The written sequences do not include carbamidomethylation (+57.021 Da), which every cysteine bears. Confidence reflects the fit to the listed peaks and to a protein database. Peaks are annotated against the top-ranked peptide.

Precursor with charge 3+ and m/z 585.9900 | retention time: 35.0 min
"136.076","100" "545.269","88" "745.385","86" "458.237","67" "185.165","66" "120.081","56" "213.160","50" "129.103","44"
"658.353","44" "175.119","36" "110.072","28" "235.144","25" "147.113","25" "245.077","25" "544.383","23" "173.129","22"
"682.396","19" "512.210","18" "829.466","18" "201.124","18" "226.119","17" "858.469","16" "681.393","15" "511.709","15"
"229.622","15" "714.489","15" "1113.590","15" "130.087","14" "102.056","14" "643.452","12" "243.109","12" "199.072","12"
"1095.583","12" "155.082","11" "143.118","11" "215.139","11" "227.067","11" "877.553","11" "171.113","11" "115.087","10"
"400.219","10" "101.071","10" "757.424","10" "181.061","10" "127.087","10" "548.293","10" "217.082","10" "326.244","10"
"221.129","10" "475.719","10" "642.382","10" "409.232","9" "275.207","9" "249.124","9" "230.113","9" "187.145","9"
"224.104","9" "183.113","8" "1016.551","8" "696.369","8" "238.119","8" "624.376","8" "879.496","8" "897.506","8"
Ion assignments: {"545.269": "y5+", "745.385": "y7+", "458.237": "y4+", "185.165": "a2+", "213.160": "b2+", "658.353": "y6+", "175.119": "y1+", "173.129": "internal-LS-CO", "201.124": "internal-LS", "858.469": "y8+", "229.622": "y4++", "1113.590": "y11+", "102.056": "imm(E)", "1095.583": "y11-H2O+", "155.082": "internal-PG", "215.139": "internal-LT", "101.071": "imm(Q)", "127.087": "internal-PG-CO", "548.293": "y11-H2O++", "326.244": "b3+", "642.382": "b6+", "230.113": "internal-TQ", "187.145": "internal-LT-CO", "183.113": "internal-LS-H2O", "624.376": "b6-H2O+", "879.496": "b9-H2O+", "897.506": "b9+"}
Peptide call: IVLTQSPGTLSLSPGER via the M+1 peak [high]
PTMs: none | Cleavages seen: 9 of 16 | Protein: Immunoglobulin kappa variable 3-20 (IGKV3-20, P01619) | Location: 22-38 | Species: Homo sapiens | Neutral mass: 1754.948 Da (M+1 peak) | Order taken from the database: I1-V2, T4-S6, P7-T9, P14-E16

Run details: The sample derives from Homo sapiens. Experimental condition: material: blood plasma; clinical group: obesity; extract: undepleted plasma digest. The technique used to fragment the peptides was HCD.